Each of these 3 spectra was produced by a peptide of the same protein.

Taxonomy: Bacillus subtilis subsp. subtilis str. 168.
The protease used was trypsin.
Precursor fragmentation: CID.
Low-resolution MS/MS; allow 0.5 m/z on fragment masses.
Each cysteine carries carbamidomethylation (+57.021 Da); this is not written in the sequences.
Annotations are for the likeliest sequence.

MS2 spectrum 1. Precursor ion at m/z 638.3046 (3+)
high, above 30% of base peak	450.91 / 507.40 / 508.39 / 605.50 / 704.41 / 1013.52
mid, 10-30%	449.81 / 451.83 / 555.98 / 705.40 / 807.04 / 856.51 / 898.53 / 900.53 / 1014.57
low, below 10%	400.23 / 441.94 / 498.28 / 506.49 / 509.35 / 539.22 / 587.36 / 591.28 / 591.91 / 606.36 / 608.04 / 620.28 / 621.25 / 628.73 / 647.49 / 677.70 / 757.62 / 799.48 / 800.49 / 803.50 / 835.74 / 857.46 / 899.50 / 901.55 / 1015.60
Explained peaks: 647.49 = y6, 704.41 = y7 +G, 803.50 = y8 +V, 900.53 = y9 +P, 450.91 = y9^2, 587.36 = b5, 799.48 = b7 +PD, 898.53 = b8 +V, 449.81 = b8^2, 1013.52 = b9 +D, 507.40 = b9^2, 555.98 = b10^2 +P, 605.50 = b11^2 +V, 757.62 = b14^2 +GSC, 807.04 = b15^2 +V, 498.28 = b9-18^2, 705.40 = y7+i, 800.49 = b7+i, 899.50 = b8+i, 901.55 = y9+i, 1014.57 = b9+i
Possible peptides:
1. VRTDDPDVDPVGSCVGPK (confidence 99%)

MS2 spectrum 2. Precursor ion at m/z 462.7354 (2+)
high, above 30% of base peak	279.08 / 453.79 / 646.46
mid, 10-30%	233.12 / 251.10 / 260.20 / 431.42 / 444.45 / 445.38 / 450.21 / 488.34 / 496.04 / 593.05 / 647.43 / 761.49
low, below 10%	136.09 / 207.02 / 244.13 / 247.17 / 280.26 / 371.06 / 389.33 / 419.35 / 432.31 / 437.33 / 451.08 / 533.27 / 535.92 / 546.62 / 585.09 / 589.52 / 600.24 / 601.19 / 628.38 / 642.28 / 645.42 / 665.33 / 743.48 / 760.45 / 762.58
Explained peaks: 260.20 = y2 +LK, 389.33 = y3 +E, 488.34 = y4 +V, 589.52 = y5 +T, 646.46 = y6 +G, 761.49 = y7 +D, 279.08 = b2 +YD, 437.33 = b4 +GT, 665.33 = b6 +VE, 628.38 = y6-18, 743.48 = y7-18, 760.45 = b7-18, 251.10 = a2, 453.79 = precursor-18^2, 647.43 = y6+i, 762.58 = y7+i
Possible peptides:
1. YDGTVELK (confidence 99%)

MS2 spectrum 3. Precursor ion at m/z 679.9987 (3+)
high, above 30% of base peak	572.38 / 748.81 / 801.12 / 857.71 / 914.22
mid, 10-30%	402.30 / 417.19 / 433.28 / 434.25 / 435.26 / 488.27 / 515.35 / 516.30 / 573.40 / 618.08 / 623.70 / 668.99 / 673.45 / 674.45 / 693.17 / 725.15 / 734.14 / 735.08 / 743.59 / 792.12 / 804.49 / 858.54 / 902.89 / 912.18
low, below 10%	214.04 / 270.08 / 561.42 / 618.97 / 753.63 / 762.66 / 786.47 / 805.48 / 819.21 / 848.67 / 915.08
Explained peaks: 402.30 = y3 +VQR, 515.35 = y4 +I, 572.38 = y5 +G, 673.45 = y6 +T, 804.49 = y7 +M, 561.42 = b9^2, 618.08 = b10^2 +I, 734.14 = b12^2 +MT, 762.66 = b13^2 +G, 819.21 = b14^2 +I, 786.47 = y7-18, 573.40 = y5+i, 674.45 = y6+i
Possible peptides:
1. SEFIDREEDIMTGIVQR (confidence 99%)

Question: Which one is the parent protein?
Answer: Transcription termination/antitermination protein NusA (nusA, P32727).

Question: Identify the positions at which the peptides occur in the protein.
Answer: SEFIDREEDIMTGIVQR (128-144), YDGTVELK (216-223), VRTDDPDVDPVGSCVGPK (237-254).

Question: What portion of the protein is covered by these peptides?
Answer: The peptides cover 43 of the 371 residues, i.e. 12%.